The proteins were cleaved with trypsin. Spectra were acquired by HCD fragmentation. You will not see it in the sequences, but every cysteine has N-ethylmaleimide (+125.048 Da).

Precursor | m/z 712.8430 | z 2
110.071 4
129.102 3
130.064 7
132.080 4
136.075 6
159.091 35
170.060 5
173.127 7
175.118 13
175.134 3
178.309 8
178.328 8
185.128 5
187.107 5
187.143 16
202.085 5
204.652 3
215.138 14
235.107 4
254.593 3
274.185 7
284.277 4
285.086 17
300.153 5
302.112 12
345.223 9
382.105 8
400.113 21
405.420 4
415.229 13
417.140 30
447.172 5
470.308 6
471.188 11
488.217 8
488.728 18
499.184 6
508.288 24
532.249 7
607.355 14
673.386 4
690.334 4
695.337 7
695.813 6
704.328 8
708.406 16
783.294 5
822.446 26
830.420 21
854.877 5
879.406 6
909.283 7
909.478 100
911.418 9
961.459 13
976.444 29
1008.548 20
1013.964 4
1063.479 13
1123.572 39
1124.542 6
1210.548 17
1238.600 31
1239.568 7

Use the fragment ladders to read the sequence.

The precursor at m/z 712.8430 with charge 2+ has a neutral mass of 1423.671 Da.

y series from the C-terminal end, starting value H2O + H+ (19.018):
y1 175.118: +156.100 = R
y2 274.185: +99.067 = V
y3 345.223: +71.038 = A
y4 508.288: +163.065 = Y
y5 607.355: +99.067 = V
y6 708.406: +101.051 = T
y7 822.446: +114.040 = N
y8 909.478: +87.032 = S
y9 1008.548: +99.070 = V
y10 1123.572: +115.024 = D
y11 1238.600: +115.028 = D
How far from the last y ion to MH+? 186.08 = W

b series read N-terminus first; origin at a proton (1.007):
b2 302.112: +301.105 = a gap (could be D + W, in either order)
b3 417.140: +115.028 = D

WDDVSNTVYAVR matches; calculated mass 1423.673 Da.

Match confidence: 0.99
Peak labels: 136.075 -> imm Y, 159.091 -> imm W, 175.118 -> y1, 187.107 -> int. VS, 235.107 -> int. YA, 274.185 -> y2, 302.112 -> b2, 345.223 -> y3, 417.140 -> b3, 508.288 -> y4, 607.355 -> y5, 704.328 -> precursor-17^2+, 708.406 -> y6, 822.446 -> y7, 909.478 -> y8, 1008.548 -> y9, 1123.572 -> y10, 1238.600 -> y11